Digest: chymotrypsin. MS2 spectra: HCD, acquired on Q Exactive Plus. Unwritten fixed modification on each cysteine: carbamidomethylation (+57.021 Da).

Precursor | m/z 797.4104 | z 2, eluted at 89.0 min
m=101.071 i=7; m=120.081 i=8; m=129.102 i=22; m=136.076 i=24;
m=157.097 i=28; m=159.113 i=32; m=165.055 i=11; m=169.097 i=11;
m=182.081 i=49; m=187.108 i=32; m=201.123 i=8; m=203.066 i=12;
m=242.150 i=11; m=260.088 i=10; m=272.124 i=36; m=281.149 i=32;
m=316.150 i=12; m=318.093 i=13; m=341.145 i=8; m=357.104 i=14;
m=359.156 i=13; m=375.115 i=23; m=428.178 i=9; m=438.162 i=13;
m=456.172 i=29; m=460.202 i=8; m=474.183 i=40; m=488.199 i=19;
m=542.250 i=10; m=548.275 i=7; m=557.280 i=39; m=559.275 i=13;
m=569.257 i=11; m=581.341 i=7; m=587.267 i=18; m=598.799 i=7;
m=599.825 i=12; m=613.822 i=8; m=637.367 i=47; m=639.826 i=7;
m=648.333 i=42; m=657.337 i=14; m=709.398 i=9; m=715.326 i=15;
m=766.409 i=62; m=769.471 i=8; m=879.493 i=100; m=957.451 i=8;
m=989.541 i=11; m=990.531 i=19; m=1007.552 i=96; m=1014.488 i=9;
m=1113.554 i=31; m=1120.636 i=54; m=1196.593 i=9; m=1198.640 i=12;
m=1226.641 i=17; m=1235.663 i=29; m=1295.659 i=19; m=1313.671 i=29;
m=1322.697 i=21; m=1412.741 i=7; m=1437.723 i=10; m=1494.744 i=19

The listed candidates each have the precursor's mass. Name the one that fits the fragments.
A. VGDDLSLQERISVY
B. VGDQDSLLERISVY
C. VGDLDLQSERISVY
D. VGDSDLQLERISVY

Option D: VGDSDLQLERISVY.

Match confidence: secure
Fragment ions:
879.493,y(7)
1007.552,y(8)
766.409,y(6)
1120.636,y(9)
182.081,y(1)
637.367,y(5)
648.333,b(12)-H2O++
474.183,b(5)
557.280,b(10)++
272.124,b(3)
187.108,internal SV
281.149,y(2)
159.113,internal SV-CO
1113.554,b(10)
1235.663,y(10)
456.172,b(5)-H2O
1313.671,b(12)
157.097,b(2)
136.076,immonium Y
375.115,internal GDSD
129.102,a(2)
1322.697,y(11)
990.531,y(8)-NH3
1295.659,b(12)-H2O
1494.744,y(13)
587.267,b(6)
1226.641,b(11)
715.326,b(7)
657.337,b(12)++
359.156,b(4)
318.093,internal DSD
559.275,a(6)
1198.640,a(11)
316.150,internal SDL
203.066,internal DS
242.150,internal LQ
989.541,y(8)-H2O
569.257,b(6)-H2O
169.097,internal SV-H2O
260.088,internal GDS
1437.723,y(12)
957.451,b(9)
613.822,b(11)++
341.145,b(4)-H2O
201.123,internal IS
101.071,immonium Q
1412.741,b(13)
548.275,b(10)-H2O++